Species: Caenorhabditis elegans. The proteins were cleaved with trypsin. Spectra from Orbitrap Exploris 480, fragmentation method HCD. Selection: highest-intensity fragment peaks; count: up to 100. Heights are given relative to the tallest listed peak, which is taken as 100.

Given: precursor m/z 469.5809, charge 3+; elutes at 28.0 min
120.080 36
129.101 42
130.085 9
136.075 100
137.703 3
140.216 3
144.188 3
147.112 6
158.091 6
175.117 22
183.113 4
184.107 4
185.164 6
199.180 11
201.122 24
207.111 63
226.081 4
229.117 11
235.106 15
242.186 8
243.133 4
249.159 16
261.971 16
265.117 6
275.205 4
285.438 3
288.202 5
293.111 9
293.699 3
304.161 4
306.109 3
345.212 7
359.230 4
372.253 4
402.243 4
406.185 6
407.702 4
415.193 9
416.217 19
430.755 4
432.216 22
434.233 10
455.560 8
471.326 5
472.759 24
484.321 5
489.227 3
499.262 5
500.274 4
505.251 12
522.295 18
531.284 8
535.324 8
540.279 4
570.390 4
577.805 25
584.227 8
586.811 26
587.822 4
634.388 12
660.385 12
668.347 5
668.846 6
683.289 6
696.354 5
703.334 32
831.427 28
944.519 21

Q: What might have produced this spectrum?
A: AYEVLKD[Carbamidomethyl]ENLR
Est. probability: 0.85
Competing matches: another sequence or form, probability 0.15

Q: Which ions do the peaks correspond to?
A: y1 at 175.117; y2 at 288.202; y3 at 402.243; y4 at 531.284; y5 at 703.334; y6 at 831.427; y6²⁺ at 416.217; y7 at 944.519; y7²⁺ at 472.759; y8²⁺ at 522.295; y9²⁺ at 586.811; y10²⁺ at 668.347; b2 at 235.106; y1-NH3 at 158.091; y6-NH3²⁺ at 407.702; y9-H2O²⁺ at 577.805; a2 at 207.111; int EV-CO at 201.122; int EV at 229.117; int LK at 242.186; int YE-CO at 265.117; int YE at 293.111; imm Y at 136.075; y10²⁺ isotope at 668.846